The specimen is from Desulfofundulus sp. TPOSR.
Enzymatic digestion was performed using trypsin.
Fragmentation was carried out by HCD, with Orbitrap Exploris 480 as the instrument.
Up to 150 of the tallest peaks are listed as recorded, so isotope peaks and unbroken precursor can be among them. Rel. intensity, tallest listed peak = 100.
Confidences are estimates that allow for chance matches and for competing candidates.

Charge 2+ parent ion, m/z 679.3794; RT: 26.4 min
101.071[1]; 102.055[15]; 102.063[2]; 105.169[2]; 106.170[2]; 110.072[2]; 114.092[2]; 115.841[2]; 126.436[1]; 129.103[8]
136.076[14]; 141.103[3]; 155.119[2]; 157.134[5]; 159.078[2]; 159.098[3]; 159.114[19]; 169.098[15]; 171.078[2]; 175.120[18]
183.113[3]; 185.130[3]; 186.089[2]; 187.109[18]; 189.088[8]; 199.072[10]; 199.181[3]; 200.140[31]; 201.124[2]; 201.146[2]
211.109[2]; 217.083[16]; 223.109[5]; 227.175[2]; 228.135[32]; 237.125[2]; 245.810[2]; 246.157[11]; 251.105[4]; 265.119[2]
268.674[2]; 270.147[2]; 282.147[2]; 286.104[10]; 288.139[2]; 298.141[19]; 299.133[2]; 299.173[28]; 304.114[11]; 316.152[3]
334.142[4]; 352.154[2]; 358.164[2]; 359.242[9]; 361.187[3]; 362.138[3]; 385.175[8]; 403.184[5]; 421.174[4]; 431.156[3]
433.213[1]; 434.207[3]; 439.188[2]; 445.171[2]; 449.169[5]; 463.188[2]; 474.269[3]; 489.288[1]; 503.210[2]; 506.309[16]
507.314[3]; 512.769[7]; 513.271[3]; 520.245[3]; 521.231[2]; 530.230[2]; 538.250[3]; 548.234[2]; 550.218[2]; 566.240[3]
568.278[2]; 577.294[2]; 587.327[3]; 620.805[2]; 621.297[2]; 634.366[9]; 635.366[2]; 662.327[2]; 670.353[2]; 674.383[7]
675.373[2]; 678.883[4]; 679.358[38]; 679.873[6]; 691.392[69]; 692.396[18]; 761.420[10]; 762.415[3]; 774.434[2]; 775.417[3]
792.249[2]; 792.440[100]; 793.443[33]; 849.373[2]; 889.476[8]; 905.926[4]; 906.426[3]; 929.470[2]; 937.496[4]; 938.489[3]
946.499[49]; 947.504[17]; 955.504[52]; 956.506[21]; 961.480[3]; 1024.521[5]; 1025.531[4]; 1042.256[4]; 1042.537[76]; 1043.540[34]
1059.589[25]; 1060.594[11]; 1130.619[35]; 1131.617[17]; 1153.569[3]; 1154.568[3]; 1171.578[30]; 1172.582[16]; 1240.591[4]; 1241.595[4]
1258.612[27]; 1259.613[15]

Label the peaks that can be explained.
175.120 = y1, 361.187 = y3, 474.269 = y4, 674.383 = y6, 761.420 = y7, 889.476 = y8, 946.499 = y9, 1059.589 = y10, 1130.619 = y11, 228.135 = b2, 299.173 = b3, 929.470 = y9-NH3, 211.109 = b2-NH3, 282.147 = b3-NH3, 200.140 = a2, 101.071 = Imm-Q, 201.146 = a2 M+1, 947.504 = y9 M+1, 1060.594 = y10 M+1, 1131.617 = y11 M+1

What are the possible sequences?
{"NIAIGQSSIIADR": "99%"}

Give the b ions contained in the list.
b2 and b3.

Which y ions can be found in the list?
y1, y3, y4, y6, y7, y8, y9, y10 and y11.

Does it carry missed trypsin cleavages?
Zero.